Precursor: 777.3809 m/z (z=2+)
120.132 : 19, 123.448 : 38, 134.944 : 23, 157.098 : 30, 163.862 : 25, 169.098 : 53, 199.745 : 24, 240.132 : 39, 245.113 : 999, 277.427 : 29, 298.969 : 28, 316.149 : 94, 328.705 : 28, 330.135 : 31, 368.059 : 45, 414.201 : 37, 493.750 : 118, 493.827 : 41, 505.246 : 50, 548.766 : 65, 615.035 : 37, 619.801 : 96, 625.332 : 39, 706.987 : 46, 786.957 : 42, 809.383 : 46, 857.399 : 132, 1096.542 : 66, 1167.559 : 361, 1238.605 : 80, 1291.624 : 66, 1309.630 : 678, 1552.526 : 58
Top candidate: SPSAAEKGEPAAAAAPE
Estimated confidence: 90%
PTMs: none | Share of listed intensity explained: 78% | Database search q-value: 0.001 | Protein: Myristoylated alanine-rich C-kinase substrate (MARCKS, P29966) | Protein positions: 81-97
Peak labels: 157.098 (a2); 169.098 (internal PA); 240.132 (internal PAA); 245.113 (y2); 316.149 (y3); 414.201 (b5); 548.766 (b12 2+); 619.801 (b14 2+); 857.399 (b9); 1096.542 (b12); 1167.559 (b13); 1238.605 (b14); 1291.624 (b15-H2O); 1309.630 (b15)

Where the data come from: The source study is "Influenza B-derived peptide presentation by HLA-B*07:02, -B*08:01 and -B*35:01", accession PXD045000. Species of origin: Homo sapiens. The sample: strain: C1R.B*35:01; material: B-lymphoblastoid cells; genotype: transfected with HLA-B*35:01; treatment: uninfected; extract: HLA class I peptides immunopurified with W6/32 antibody; fraction: pool 6. Note that the peptides were measured with no protease digestion. Acquisition instrument: Q Exactive.